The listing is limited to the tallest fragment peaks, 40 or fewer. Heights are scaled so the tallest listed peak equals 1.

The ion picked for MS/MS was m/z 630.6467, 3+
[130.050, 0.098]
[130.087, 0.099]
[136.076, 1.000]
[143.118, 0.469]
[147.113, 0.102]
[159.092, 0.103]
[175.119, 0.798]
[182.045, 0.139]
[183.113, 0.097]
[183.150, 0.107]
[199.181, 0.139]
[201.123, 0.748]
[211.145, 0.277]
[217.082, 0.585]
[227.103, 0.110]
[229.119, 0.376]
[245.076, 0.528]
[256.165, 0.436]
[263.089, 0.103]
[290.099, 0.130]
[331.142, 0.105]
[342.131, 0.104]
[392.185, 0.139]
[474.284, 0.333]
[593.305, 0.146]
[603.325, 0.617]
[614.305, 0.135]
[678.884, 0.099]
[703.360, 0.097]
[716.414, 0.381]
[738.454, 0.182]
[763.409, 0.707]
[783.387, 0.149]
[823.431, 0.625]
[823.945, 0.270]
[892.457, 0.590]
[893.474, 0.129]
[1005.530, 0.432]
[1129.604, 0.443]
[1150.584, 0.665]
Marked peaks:
  175.119 y(1) +R
  474.284 y(3) +WL
  603.325 y(4) +E
  716.414 y(5) +I
  1129.604 y(9)
  678.884 y(11)++ +VK
  823.431 y(14)++ +SSD
  245.076 b(2) +DE
  217.082 a(2)
  290.099 int SSD
  159.092 immonium W
Proposed peptide: DESSDVKGDQLIEWLR
How sure: good
Mods: none | Elemental formula: C81H128N22O30 | Mass error: +0.8 ppm | Protein's organism: Nematostella vectensis | Order taken from the database: D1-E2, S3-D5, V6-K7, G8-L11, W14-L15

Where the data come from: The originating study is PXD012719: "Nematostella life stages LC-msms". Material from Nematostella vectensis was analysed. The study compares proteomes, especially toxin abundances, across life stages of the sea anemone Nematostella vectensis. Unfertilized eggs (4 replicates) were re-run separately from other stages to avoid carry-over of abundant adult toxins, and one adult female sample was re-run for comparability with the earlier dataset. Proteins were digested with trypsin. Measurements were performed with Q Exactive as the instrument. Peaks come from MaxQuant's processed lists, in which most multiply charged fragments are given as 1+.